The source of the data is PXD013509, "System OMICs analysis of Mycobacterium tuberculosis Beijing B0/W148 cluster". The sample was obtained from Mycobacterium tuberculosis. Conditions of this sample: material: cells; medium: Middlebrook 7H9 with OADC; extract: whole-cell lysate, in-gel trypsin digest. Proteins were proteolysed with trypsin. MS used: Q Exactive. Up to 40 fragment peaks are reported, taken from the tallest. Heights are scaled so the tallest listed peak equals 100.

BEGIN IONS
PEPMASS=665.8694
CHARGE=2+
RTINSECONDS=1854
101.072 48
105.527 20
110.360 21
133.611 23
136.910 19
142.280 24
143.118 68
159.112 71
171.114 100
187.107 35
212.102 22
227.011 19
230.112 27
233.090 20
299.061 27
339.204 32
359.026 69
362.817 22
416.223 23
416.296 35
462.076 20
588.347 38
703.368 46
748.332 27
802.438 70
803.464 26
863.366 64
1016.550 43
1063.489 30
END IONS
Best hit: SVQTLVDGDKLR
Estimated probability: 0.90
PTMs: none
Molecular formula: C56H99N17O20
From protein: Triosephosphate isomerase (tpiA, P9WG43)
Location: 52-63
Measured neutral mass: 1329.724 Da
Residues whose order the peaks leave open: S1-V2, Q3-L5, G8-D9, K10-R12
Annotated peaks: 416.296 -> y3, 588.347 -> y5, 703.368 -> y6, 802.438 -> y7, 187.107 -> b2, 159.112 -> a2, 101.072 -> immonium Q